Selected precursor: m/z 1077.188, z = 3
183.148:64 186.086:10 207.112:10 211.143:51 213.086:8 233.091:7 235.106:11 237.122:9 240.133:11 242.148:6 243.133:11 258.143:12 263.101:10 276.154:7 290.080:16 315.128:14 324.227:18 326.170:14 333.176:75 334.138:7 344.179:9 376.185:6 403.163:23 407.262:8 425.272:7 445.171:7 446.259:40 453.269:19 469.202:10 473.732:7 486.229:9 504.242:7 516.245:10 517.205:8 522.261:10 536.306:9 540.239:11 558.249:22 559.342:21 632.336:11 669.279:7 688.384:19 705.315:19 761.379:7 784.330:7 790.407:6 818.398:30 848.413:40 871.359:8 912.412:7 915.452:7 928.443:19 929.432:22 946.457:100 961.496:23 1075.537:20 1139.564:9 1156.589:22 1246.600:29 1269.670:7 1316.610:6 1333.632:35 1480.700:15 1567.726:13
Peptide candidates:
- ANEKDFLQPIIETYSFSGNNLC[+57.0215]ELIGEK (prob. 99%)
Modifications: carbamidomethylation on C22
Theoretical neutral mass: 3228.5649 Da
Matched intensity: 87%
Bonds covered: 21 of 27
Organism: Flavobacterium johnsoniae
Peaks accounted for:
183.15	int. PI-CO
186.09	b2
207.11	int. SF-CO
211.14	int. PI
235.11	int. SF
242.15	int. LQ
243.13	int. IE
258.14	y2-H2O
263.10	int. DF
276.15	y2
290.08	int. C[+57.0215]E
315.13	b3
324.23	int. PII
326.17	int. IET-H2O
333.18	y3
344.18	int. IET
376.19	int. DFL
403.16	int. LC[+57.0215]E
446.26	y4
453.27	int. PIIE
473.73	b8++
504.24	int. DFLQ
516.25	int. LC[+57.0215]EL
517.21	int. NLC[+57.0215]E
522.26	b9++
540.24	b5-H2O
558.25	b5
559.34	y5
688.38	y6
705.32	b6
790.41	a7
818.40	b7
848.41	y7
928.44	b8-H2O
929.43	b8-NH3
946.46	b8
961.50	y8
1075.54	y9
1139.56	b10-NH3
1156.59	b10
1246.60	y11
1269.67	b11
1316.61	y12-NH3
1333.63	y12
1480.70	y13
1567.73	y14

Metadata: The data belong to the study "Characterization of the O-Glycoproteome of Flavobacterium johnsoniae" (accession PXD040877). The analysed material came from Flavobacterium johnsoniae UW101. Protein cleavage by trypsin. Instrument for these spectra: Orbitrap Fusion Lumos.